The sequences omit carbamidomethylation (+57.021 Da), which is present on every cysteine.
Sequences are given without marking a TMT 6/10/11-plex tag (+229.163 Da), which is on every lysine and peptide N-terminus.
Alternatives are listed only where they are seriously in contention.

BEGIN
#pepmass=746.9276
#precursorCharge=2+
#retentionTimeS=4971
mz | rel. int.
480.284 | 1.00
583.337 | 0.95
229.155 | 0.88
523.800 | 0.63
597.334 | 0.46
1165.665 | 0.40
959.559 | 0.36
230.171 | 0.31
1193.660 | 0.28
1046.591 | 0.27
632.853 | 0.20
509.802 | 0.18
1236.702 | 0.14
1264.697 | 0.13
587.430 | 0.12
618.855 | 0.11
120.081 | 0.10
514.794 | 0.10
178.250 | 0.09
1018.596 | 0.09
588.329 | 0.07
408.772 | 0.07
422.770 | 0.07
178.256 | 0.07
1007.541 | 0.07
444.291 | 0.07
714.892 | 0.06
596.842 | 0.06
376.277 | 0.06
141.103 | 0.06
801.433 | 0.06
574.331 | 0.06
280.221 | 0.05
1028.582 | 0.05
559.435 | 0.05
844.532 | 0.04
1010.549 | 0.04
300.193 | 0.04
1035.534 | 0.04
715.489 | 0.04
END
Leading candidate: KQEDSFAPL
Reliability: 0.99
Also possible: none in contention
Mods: only the fixed ones
Elemental formula: C62[13C]8H111N13[15N]2O20
Monoisotopic mass: 1491.8339 Da
Mass error: +4.5 ppm
Bond coverage: 7 of 8
Specificity: one end was not made by the enzyme
Explained peaks:
imm. F	120.081
y2	229.155
intact tag	230.171
y3	300.193
b4++	480.284
b5-H2O++	514.794
b5++	523.800
a1	559.435
b1	587.430
b6-H2O++	588.329
b6++	597.334
b7++	632.853
b2	715.489
b3	844.532
b4	959.559
a5	1018.596
b5-H2O	1028.582
b5	1046.591
a6	1165.665
b6	1193.660
a7	1236.702
b7	1264.697

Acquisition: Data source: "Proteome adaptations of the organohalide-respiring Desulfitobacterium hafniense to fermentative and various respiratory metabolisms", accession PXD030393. The sample is from Desulfitobacterium hafniense DCB-2. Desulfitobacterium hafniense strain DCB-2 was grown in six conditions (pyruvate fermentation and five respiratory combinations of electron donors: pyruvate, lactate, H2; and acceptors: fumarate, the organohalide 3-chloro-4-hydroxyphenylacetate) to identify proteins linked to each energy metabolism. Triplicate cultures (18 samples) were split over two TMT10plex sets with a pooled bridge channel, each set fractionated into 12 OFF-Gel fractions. Sample details: strain: DCB-2; material: cells; extract: OFF-Gel peptide fraction; fraction: 01. The protease used was trypsin. Note that the data were acquired on Orbitrap Fusion Lumos with HCD fragmentation.